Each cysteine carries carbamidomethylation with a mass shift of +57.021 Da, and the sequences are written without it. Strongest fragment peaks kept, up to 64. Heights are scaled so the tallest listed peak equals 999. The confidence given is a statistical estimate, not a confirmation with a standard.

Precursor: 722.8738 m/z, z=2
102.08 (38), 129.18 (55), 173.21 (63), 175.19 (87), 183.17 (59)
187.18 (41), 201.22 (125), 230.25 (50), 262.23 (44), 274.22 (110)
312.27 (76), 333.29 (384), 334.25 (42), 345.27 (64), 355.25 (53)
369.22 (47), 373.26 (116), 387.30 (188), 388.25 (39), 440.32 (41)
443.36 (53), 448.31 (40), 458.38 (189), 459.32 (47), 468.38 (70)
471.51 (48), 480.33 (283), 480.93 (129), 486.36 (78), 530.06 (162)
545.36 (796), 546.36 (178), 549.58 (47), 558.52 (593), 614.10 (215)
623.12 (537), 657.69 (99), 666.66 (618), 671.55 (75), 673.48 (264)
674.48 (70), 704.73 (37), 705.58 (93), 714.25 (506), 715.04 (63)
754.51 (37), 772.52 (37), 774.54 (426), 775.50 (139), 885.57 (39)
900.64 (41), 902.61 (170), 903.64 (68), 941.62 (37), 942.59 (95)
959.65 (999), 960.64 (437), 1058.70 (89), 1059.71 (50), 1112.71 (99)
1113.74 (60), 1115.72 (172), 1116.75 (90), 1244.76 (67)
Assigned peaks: 175.19 y1 +R, 262.23 y2 +S, 333.29 y3 +A, 448.31 y4 +D, 545.36 y5 +P, 673.48 y6 +K, 774.54 y7 +T, 902.61 y8 +Q, 959.65 y9 +G, 480.33 y9²⁺, 1058.70 y10 +V, 530.06 y10²⁺, 1115.72 y11 +G, 558.52 y11²⁺, 1244.76 y12 +E, 623.12 y12²⁺, 666.66 y13²⁺ +S, 201.22 b2 +LS, 387.30 b4 +EG, 486.36 b5 +V, 671.55 b7 +GQ, 772.52 b8 +T, 900.64 b9 +K, 1112.71 b11 +PD, 885.57 y8-NH3, 941.62 y9-H2O, 942.59 y9-NH3, 614.10 y12-H2O²⁺, 183.17 b2-H2O, 312.27 b3-H2O, 369.22 b4-H2O, 468.38 b5-H2O, 754.51 b8-H2O, 173.21 a2, 458.38 a5, 714.25 precursor-H2O²⁺, 388.25 b4 iso1, 546.36 y5 iso1, 674.48 y6 iso1, 775.50 y7 iso1, 903.64 y8 iso1, 960.64 y9 iso1, 1059.71 y10 iso1, 1113.74 b11 iso1, 1116.75 y11 iso1
Sequence: LSEGVGQTKPDASR
Confidence in the match: 99%
Mods: none; Molecular formula: C59H101N19O23; Theoretical neutral mass: 1443.7318 Da; Mass error: +0.9 ppm; Taxon: Toxoplasma gondii

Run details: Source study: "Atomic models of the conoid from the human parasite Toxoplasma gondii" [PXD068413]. Source organism: Toxoplasma gondii. The digesting enzyme was trypsin. Measured on Orbitrap Eclipse. MS2 resolution: low (0.5 m/z tolerance).